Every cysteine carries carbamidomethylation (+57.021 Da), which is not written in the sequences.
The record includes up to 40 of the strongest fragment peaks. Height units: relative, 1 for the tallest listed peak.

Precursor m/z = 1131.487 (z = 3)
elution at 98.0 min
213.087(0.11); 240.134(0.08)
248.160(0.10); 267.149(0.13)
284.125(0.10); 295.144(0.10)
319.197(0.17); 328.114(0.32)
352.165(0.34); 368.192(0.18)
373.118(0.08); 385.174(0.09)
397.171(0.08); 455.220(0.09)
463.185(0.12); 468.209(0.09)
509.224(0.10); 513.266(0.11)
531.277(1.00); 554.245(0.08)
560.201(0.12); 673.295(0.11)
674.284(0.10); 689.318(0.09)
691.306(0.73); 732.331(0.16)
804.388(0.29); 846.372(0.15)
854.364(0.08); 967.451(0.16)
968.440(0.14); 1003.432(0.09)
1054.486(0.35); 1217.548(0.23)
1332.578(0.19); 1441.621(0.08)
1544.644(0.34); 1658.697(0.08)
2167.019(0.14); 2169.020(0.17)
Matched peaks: 248.160 [y2] | 319.197 [y3] | 531.277 [y5] | 691.306 [y6] | 804.388 [y7] | 967.451 [y8] | 1054.486 [y9] | 1217.548 [y10] | 1332.578 [y11] | 1544.644 [y13] | 1658.697 [y14] | 295.144 [b2] | 352.165 [b3] | 554.245 [b5] | 1003.432 [b9] | 513.266 [y5-H2O] | 673.295 [y6-H2O] | 674.284 [y6-NH3] | 267.149 [a2] | 213.087 [int. PD] | 240.134 [int. PAA] | 284.125 [int. PDA] | 328.114 [int. PDD] | 368.192 [int. QPAA] | 373.118 [int. CPD] | 385.174 [int. PDAT]
Putative peptide: FFGMAYGTQPAAQSNYNPDDYSYLCPDATK - 0.99
Theoretical neutral mass: 3391.4438 Da
Bonds covered: 15 of 29

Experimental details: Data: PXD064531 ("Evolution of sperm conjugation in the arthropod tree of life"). Sample details: organism: Cuerna striata; material: spermatostyles (pooled from several males); extract: SDS-PAGE gel slice, in-gel tryptic digest; fraction: gel slice 3. Proteolysis was carried out with trypsin. Analysis was carried out on Orbitrap Fusion Lumos.